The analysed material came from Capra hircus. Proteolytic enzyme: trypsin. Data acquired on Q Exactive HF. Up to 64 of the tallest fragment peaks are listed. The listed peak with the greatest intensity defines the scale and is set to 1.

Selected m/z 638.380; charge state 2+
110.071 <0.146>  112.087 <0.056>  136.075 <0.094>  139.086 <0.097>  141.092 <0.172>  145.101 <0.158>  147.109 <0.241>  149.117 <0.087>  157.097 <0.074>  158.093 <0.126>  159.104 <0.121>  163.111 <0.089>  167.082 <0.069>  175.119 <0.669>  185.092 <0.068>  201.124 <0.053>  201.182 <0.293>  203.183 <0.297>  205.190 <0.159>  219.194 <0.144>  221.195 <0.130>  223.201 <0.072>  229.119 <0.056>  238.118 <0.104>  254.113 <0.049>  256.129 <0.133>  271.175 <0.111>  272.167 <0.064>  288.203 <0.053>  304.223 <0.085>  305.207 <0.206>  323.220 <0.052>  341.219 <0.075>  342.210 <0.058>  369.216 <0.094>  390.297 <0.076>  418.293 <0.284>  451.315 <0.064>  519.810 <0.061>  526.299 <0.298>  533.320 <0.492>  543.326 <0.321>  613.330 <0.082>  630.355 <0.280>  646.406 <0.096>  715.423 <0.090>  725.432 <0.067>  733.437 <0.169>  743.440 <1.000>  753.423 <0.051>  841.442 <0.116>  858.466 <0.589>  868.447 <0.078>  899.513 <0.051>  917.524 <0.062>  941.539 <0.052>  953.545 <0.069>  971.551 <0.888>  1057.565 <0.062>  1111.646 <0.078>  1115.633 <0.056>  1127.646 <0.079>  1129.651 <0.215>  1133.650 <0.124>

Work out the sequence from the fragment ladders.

The precursor, m/z 638.380 with charge state 2+, has neutral mass 1274.745 Da.

Reading the y ions from the C-terminus, with water plus a proton (19.018) as the start:
y1 175.119: +156.101 = R
y2 288.203: +113.084 = L/I
y? 543.326: +255.123 = a gap of unknown composition
y? 630.355: +87.029 = S
y? 743.440: +113.085 = L/I
y? 858.466: +115.026 = D
MH+ exceeds the last y ion by 417.29, corresponding to L/I with the terminal +304.21

b series (read from the N-terminus; start 1.007, a proton):
b1 418.293: +417.286 = L/I with the terminal +304.21
b2 533.320: +115.027 = D
b3 646.406: +113.086 = L/I
b4 733.437: +87.031 = S
b6 917.524: +184.087 = a gap, perhaps P + S
Remaining mass between the last b ion and MH+ - H2O: 340.22 = a gap of unknown composition

Given the precursor mass, the b ion at 917.524 and the y ion at 288.203 break bonds that are 71.03 apart: A

Reading, N- to C-terminus: [+304.2054]-LDLS{184.087}ALR (unresolved stretches are given as masses). L stands for leucine or isoleucine, which have the same mass.

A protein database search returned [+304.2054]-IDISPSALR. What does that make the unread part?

184.087: PS, 184.085 by calculation
The whole peptide comes to 1274.750 Da, against 1274.745 measured.

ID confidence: confident
Peaks accounted for:
ion	m/z
y(1)	175.12
y(2)	288.20
y(5)	543.33
y(5)++	272.17
y(6)	630.36
y(7)	743.44
y(8)	858.47
b(1)	418.29
b(2)	533.32
b(3)	646.41
b(4)	733.44
b(6)	917.52
y(1)-NH3	158.09
y(2)-NH3	271.18
y(3)-NH3	342.21
y(5)-NH3	526.30
y(6)-NH3	613.33
y(7)-H2O	725.43
y(8)-NH3	841.44
b(4)-H2O	715.42
b(6)-H2O	899.51
a(1)	390.30
SP-CO internal	157.10
SP-H2O internal	167.08
SP internal	185.09
IS internal	201.12
DI internal	229.12
PSA-H2O internal	238.12
PSA internal	256.13
immonium R-NH3	112.09